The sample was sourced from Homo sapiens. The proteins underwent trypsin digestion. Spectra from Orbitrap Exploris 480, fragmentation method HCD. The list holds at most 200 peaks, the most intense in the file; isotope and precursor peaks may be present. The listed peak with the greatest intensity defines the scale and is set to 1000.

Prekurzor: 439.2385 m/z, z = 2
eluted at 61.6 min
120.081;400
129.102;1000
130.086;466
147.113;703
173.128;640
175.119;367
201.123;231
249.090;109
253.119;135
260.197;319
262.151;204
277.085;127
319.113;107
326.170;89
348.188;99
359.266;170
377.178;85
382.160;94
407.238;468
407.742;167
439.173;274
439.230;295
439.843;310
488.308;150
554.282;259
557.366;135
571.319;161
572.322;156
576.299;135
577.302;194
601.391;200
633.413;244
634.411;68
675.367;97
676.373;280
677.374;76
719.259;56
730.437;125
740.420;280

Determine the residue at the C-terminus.
Residue: lysine (K).

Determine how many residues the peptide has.
Residue count: 7.

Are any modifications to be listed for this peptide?
Yes. To be listed: oxidation on M1.

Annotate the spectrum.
[(129.102, "y1-H2O"), (147.113, "y1"), (407.238, "precursor-CH4SO++"), (130.086, "y1-NH3"), (260.197, "y2"), (554.282, "b5-CH4SO"), (601.391, "y5"), (359.266, "y3"), (407.742, "precursor-CH4SO++ iso1"), (488.308, "y4"), (277.085, "b2"), (730.437, "y6"), (249.090, "a2"), (326.170, "b3-CH4SO")]

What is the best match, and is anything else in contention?
M[Oxidation]ELEVLK, high, 99%

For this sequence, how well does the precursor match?
The calculated value is m/z 439.2386, and the resulting error is -0.2 ppm.